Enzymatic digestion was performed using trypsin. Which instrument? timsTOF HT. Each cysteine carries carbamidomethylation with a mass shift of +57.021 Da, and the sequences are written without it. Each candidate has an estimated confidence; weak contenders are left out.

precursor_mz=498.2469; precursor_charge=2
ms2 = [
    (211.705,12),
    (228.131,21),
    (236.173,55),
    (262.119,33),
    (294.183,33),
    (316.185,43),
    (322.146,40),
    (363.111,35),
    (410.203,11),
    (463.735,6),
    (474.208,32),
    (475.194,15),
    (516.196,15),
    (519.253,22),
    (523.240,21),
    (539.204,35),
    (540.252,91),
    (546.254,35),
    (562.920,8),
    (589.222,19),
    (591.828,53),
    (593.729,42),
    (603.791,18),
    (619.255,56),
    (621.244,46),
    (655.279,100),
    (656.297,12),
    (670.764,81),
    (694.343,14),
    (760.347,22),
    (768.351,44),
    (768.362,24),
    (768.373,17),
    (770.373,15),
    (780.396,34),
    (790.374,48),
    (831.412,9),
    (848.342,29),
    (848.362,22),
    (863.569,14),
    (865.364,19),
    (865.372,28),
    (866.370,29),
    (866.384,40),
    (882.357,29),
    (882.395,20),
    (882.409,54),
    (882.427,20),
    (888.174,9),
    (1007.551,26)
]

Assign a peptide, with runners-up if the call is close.
INIDMDFK
ID confidence: 0.99

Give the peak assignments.
ion	m/z
y5	655.28
y4	540.25
y7	882.41
y4-17^2+	262.12
y2	294.18
internal NIDM	474.21
y7-17 iso1	866.37
y7-17	865.37
y6	768.36

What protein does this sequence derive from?
ATP-binding protein (NEF87_004730, A0ABY6HY34), residues 464 to 471.

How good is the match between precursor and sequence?
Error in ppm: -0.1 (calculated m/z 498.2470).

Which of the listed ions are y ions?
y2, y4, y5, y6 and y7.